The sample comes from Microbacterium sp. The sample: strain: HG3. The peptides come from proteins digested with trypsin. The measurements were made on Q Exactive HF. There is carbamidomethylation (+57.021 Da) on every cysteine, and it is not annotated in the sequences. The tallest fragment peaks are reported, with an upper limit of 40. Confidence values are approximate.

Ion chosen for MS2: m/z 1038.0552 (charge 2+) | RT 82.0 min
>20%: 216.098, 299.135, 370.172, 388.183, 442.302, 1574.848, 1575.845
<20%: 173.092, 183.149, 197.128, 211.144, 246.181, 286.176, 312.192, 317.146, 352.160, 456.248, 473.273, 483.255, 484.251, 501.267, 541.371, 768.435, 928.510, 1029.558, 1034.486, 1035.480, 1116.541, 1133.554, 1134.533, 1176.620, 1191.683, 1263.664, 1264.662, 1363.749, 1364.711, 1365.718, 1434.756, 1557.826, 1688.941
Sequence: SQTALPLTSFTTGNDVPVVK (prob. 99%)
Theoretical neutral mass: 2074.0946 Da; Explained intensity: 68%; Order taken from the database: S1-Q2, P6-L7, T12-D15, P17-V18, V19-K20
Fragment matches: 246.181: y2; 442.302: y4; 541.371: y5; 928.510: y9; 1029.558: y10; 1176.620: y11; 1263.664: y12; 1364.711: y13; 1574.848: y15; 216.098: b2; 317.146: b3; 388.183: b4; 501.267: b5; 1557.826: y15-NH3; 299.135: b3-H2O; 370.172: b4-H2O; 483.255: b5-H2O; 473.273: a5; 173.092: internal TA; 183.149: internal LP-CO; 197.128: internal VP; 211.144: internal LP; 286.176: internal TAL; 312.192: internal PLT; 1264.662: y12+i; 1365.718: y13+i